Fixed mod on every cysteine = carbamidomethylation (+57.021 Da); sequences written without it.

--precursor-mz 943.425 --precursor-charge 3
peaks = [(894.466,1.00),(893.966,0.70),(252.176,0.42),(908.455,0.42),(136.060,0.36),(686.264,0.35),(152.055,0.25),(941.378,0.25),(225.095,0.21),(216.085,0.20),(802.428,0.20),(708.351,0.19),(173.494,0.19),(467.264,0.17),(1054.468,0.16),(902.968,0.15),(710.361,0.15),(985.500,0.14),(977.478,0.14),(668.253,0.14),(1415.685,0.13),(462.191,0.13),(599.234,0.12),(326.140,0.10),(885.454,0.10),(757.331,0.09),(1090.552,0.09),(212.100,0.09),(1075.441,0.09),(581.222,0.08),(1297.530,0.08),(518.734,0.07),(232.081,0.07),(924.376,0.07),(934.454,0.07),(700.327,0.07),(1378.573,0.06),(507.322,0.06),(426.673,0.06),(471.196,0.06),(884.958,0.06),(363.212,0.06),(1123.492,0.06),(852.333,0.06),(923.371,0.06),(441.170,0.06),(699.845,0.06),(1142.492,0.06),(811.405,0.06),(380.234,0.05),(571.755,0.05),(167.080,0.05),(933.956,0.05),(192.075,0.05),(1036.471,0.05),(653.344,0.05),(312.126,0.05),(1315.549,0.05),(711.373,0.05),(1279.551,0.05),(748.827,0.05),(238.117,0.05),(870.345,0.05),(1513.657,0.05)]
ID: SHSESASPSALSSSPNNLS(+79.97)PTGWSQPK(+8.01) (0.99)
PTMs: phosphorylation on S19 and a heavy SILAC label on K27
Chemical formula: C109[13C]6H179N32[15N]2O47P
Share of listed intensity explained: 53%
Bond coverage: 17 of 26
Protein match: RAF proto-oncogene serine/threonine-protein kinase (RAF1, P04049)
Residues: 283-309
Taxon: Homo sapiens
Peak labels: 212.10 = PN internal, 225.10 = b2, 252.18 = y2, 312.13 = b3, 326.14 = PNN internal, 363.21 = y3-NH3, 380.23 = y3, 426.67 = b9-H2O++, 441.17 = b4, 462.19 = b10-H2O++, 467.26 = y4, 471.20 = b10++, 518.73 = b11-H2O++, 581.22 = b6-H2O, 599.23 = b6, 653.34 = y5, 668.25 = b7-H2O, 686.26 = b7, 708.35 = y13-H3PO4++, 710.36 = y6, 711.37 = y6 M+1, 748.83 = y13-NH3++, 757.33 = y13++, 811.41 = y7, 852.33 = b9-H2O, 870.35 = b9, 908.46 = y8, 923.37 = b10-H2O, 941.38 = b10, 977.48 = y9-H3PO4, 1036.47 = b11-H2O, 1054.47 = b11, 1075.44 = y9, 1090.55 = y10-H3PO4, 1123.49 = b12-H2O, 1142.49 = y22-NH3++, 1297.53 = b14-H2O, 1315.55 = b14, 1415.69 = y13-H3PO4, 1513.66 = y13

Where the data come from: The sample analysed here came from Homo sapiens. Measured on Orbitrap Fusion.